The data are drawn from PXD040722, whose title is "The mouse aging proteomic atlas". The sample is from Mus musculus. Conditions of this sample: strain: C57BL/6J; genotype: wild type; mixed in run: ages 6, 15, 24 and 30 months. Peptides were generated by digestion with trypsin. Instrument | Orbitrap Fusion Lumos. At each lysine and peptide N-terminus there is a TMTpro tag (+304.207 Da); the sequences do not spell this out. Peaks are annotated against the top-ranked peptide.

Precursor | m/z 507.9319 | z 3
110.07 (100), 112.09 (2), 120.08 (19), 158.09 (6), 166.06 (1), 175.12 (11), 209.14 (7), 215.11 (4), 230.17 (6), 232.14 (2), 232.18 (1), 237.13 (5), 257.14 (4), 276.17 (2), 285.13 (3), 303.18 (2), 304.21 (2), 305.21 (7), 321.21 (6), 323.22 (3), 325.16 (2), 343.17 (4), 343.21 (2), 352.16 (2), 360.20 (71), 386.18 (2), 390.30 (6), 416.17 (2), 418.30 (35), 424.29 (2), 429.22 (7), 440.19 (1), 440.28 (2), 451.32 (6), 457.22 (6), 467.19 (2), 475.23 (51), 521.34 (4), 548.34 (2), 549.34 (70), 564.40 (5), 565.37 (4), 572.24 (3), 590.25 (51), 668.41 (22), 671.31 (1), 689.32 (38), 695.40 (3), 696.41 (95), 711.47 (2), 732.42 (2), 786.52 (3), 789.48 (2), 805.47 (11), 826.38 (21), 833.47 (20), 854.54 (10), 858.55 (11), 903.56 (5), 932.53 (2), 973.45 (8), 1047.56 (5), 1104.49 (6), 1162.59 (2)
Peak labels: 175.12 (y1+ +R), 232.14 (y2+ +G), 303.18 (y3+ +A), 360.20 (y4+ +G), 475.23 (y5+ +N[Deamidated]), 590.25 (y6+ +D), 689.32 (y7+ +V), 826.38 (y8+ +H), 973.45 (y9+ +F), 1104.49 (y10+ +M), 418.30 (b1+ +L), 549.34 (b2+ +M), 696.41 (b3+ +F), 833.47 (b4+ +H), 932.53 (b5+ +V), 1047.56 (b6+ +D), 1162.59 (b7+ +N[Deamidated]), 158.09 (y1-NH3+), 215.11 (y2-NH3+), 343.17 (y4-NH3+), 572.24 (y6-H2O+), 671.31 (y7-H2O+), 390.30 (a1+), 521.34 (a2+), 668.41 (a3+), 805.47 (a4+), 209.14 (HV-CO internal), 237.13 (HV internal), 257.14 (FH-CO internal), 285.13 (FH internal), 352.16 (HVD internal), 416.17 (MFH internal), 467.19 (HVDN[Deamidated] internal), 110.07 (Imm-H), 112.09 (Imm-R-NH3), 120.08 (Imm-F), 305.21 (cleaved tag)
Peptide: LMFHVDN[Deamidated]GAGR
Probability: 0.99
Alternative assignments: none
Chemical formula: C60[13C]7H105N17[15N]2O19S
Calculated mass: 1520.7730 Da
Precursor mass error: +0.5 ppm
Explained intensity: 87%
Taxon: Mus musculus
Measured neutral mass: 1520.774 Da